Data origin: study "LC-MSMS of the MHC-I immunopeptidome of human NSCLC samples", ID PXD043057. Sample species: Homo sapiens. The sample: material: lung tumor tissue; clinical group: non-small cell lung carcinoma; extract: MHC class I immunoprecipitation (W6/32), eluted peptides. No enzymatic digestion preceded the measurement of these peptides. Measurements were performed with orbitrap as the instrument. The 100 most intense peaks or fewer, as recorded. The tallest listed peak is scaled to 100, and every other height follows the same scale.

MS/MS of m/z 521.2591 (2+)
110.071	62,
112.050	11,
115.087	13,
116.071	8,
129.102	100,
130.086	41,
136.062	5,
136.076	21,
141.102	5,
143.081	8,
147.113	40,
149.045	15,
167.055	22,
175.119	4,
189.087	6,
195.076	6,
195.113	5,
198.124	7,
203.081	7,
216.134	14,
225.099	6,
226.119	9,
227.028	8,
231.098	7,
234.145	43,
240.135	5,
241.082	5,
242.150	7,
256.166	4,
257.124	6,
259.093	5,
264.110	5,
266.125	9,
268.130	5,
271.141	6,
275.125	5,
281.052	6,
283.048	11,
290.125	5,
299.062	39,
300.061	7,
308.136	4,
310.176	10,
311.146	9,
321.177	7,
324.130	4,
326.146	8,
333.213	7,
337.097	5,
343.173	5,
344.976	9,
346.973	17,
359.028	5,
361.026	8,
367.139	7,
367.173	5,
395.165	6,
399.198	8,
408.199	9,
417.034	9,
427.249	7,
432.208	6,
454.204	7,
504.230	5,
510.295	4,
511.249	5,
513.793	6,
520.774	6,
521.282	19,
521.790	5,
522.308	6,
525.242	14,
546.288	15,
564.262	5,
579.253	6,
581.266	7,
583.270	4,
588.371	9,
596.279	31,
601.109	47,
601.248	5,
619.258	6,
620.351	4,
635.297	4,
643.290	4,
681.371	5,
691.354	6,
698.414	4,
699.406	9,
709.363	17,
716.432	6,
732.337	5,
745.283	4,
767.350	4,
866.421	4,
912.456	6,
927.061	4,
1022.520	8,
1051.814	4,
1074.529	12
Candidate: AADHHSLYK
How sure: secure, 98%
Modified residues: none | Calculated monoisotopic mass: 1040.5039 Da | Bonds covered: 6 of 8 | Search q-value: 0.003 | Organism: Homo sapiens
Identified fragments:
110.071: imm(H)
115.087: a2+
129.102: y1-H2O+
130.086: y1-NH3+
136.076: imm(Y)
143.081: b2+
147.113: y1+
310.176: y2+
324.130: ADH internal
367.173: a4+
395.165: b4+
510.295: y4+
601.248: b6-H2O+
619.258: b6+
732.337: b7+
Probably mixed in: STHQAAIVSK (2+), giving b2+ 189.087, y2+ 234.145, b3+ 326.146, y3+ 333.213, b4+ 454.204, b5+ 525.242, y6+ 588.371, b6+ 596.279, b7+ 709.363, y7+ 716.432